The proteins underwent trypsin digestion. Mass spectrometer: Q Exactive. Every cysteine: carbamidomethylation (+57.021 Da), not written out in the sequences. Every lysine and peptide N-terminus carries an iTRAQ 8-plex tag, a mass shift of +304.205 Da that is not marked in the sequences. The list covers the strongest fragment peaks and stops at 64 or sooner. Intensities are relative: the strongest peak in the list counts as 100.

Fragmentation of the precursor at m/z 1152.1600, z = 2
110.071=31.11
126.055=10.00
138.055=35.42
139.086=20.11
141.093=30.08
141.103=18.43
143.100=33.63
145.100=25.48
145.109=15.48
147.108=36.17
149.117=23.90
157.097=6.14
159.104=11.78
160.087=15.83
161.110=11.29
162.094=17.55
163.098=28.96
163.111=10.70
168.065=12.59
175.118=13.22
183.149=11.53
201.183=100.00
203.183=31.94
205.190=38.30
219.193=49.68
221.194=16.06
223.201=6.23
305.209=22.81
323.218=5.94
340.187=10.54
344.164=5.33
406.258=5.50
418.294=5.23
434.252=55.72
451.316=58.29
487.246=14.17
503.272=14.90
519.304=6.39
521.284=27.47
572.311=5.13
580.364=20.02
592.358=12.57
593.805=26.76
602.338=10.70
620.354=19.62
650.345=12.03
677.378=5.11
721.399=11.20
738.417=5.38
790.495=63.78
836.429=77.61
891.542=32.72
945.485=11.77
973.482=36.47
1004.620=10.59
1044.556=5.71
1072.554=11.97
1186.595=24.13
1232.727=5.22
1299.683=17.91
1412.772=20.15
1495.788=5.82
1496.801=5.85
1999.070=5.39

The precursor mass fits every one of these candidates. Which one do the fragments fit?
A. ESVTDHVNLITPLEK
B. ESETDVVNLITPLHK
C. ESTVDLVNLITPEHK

A (ESVTDHVNLITPLEK). Matches among the b and y ions: 17 for A, 3 for B and 5 for C.

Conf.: very strong
Ions assigned:
immonium H: 110.071
intact tag: 305.209
int. PLE: 340.187
a1: 406.258
b1: 434.252
y1: 451.316
b2-H2O: 503.272
b2: 521.284
y2: 580.364
a3: 592.358
b8++: 593.805
b3-H2O: 602.338
b3: 620.354
b9++: 650.345
b4: 721.399
y4: 790.495
b5: 836.429
y5: 891.542
a6: 945.485
b6: 973.482
y6: 1004.620
a7: 1044.556
b7: 1072.554
b8: 1186.595
b9: 1299.683
b10: 1412.772
b11-H2O: 1495.788
b11-NH3: 1496.801